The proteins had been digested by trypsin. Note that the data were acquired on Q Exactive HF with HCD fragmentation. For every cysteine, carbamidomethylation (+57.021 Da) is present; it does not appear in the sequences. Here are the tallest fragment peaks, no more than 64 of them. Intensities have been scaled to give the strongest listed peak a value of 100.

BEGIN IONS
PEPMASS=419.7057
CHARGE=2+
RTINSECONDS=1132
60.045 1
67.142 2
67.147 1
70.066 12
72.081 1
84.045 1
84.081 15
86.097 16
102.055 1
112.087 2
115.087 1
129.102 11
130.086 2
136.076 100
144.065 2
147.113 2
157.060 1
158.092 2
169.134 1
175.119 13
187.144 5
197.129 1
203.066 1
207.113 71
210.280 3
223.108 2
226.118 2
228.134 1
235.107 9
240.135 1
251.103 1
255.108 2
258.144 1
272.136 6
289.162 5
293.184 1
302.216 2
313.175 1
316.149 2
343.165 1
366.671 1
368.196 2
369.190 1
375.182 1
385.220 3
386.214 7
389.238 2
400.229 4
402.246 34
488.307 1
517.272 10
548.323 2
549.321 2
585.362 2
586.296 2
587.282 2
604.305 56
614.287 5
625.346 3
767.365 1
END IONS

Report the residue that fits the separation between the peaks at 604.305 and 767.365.
The residue matching the gap of 163.060 is tyrosine (Y), residue mass 163.063.

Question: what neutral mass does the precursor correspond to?
837.397 Da, which is the difference m/z − 1.00728 multiplied by 2.

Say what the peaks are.
175.119: y1 +R
289.162: y2 +N
402.246: y3 +L
517.272: y4 +D
604.305: y5 +S
767.365: y6 +Y
235.107: b2 +AY
158.092: y1-NH3
272.136: y2-NH3
385.220: y3-NH3
586.296: y5-H2O
587.282: y5-NH3
375.182: y6-H2O^2
207.113: a2
203.066: int SD
223.108: int YS-CO
228.134: int LN
251.103: int YS
316.149: int SDL
60.045: imm. S
86.097: imm. L/I
112.087: imm. R-NH3
136.076: imm. Y

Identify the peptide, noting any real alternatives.
AYSDLNR [almost certain]

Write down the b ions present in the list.
b2.